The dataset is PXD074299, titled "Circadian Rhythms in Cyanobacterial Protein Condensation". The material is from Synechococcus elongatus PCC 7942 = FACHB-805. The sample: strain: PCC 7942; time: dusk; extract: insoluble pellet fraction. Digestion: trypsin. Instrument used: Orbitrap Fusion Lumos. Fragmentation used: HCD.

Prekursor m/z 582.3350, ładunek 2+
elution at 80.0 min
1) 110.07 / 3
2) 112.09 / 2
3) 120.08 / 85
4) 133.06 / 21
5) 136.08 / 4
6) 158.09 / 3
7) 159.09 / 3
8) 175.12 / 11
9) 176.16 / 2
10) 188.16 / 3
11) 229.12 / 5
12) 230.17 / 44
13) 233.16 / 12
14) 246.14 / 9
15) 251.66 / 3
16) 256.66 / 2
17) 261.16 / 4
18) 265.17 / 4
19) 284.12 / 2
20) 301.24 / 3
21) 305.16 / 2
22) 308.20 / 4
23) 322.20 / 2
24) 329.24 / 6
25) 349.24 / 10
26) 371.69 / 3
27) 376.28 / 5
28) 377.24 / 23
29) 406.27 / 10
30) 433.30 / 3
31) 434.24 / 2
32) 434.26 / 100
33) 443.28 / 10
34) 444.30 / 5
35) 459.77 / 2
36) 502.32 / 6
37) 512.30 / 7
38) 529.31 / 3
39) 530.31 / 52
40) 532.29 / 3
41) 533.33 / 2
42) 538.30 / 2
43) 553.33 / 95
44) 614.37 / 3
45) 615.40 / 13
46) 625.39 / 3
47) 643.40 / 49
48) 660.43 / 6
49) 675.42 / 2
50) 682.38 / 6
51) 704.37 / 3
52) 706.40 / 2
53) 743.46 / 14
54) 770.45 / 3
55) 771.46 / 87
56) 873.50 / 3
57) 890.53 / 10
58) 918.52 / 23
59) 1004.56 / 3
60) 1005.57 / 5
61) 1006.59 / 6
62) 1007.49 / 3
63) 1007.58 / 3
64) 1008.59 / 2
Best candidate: [TMT6plex]-VNSLQFLN
Certainty: 0.99
PTMs: a TMT 6/10/11-plex tag on the N-terminus
Calculated mass: 1162.6549 Da
Precursor error: +0.5 ppm
Explained intensity: 56%
Cleavages seen: 7 of 7
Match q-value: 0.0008
Protein match: SpoVT-AbrB domain-containing protein (Synpcc7942_2255, Q31KY4)
Position in protein: 48-55
Specificity: one end was not made by the enzyme
Residues the ladder does not order: none
Assigned peaks:
1) 110.07 / 3 [?]
2) 112.09 / 2 [?]
3) 120.08 / 85 [immonium F]
4) 133.06 / 21 [y(1)]
5) 136.08 / 4 [?]
6) 158.09 / 3 [?]
7) 159.09 / 3 [?]
8) 175.12 / 11 [?]
9) 176.16 / 2 [?]
10) 188.16 / 3 [?]
11) 229.12 / 5 [y(2)-NH3]
12) 230.17 / 44 [cleaved tag]
13) 233.16 / 12 [FL-CO internal]
14) 246.14 / 9 [y(2)]
15) 251.66 / 3 [?]
16) 256.66 / 2 [?]
17) 261.16 / 4 [FL internal]
18) 265.17 / 4 [?]
19) 284.12 / 2 [?]
20) 301.24 / 3 [a(1)]
21) 305.16 / 2 [?]
22) 308.20 / 4 [?]
23) 322.20 / 2 [?]
24) 329.24 / 6 [b(1)]
25) 349.24 / 10 [?]
26) 371.69 / 3 [?]
27) 376.28 / 5 [?]
28) 377.24 / 23 [?]
29) 406.27 / 10 [?]
30) 433.30 / 3 [?]
31) 434.24 / 2 [?]
32) 434.26 / 100 [?]
33) 443.28 / 10 [b(2)]
34) 444.30 / 5 [?]
35) 459.77 / 2 [?]
36) 502.32 / 6 [a(3)]
37) 512.30 / 7 [b(3)-H2O]
38) 529.31 / 3 [?]
39) 530.31 / 52 [b(3)]
40) 532.29 / 3 [?]
41) 533.33 / 2 [?]
42) 538.30 / 2 [?]
43) 553.33 / 95 [?]
44) 614.37 / 3 [?]
45) 615.40 / 13 [a(4)]
46) 625.39 / 3 [b(4)-H2O]
47) 643.40 / 49 [b(4)]
48) 660.43 / 6 [?]
49) 675.42 / 2 [?]
50) 682.38 / 6 [?]
51) 704.37 / 3 [?]
52) 706.40 / 2 [?]
53) 743.46 / 14 [a(5)]
54) 770.45 / 3 [?]
55) 771.46 / 87 [b(5)]
56) 873.50 / 3 [?]
57) 890.53 / 10 [a(6)]
58) 918.52 / 23 [b(6)]
59) 1004.56 / 3 [?]
60) 1005.57 / 5 [?]
61) 1006.59 / 6 [?]
62) 1007.49 / 3 [?]
63) 1007.58 / 3 [?]
64) 1008.59 / 2 [?]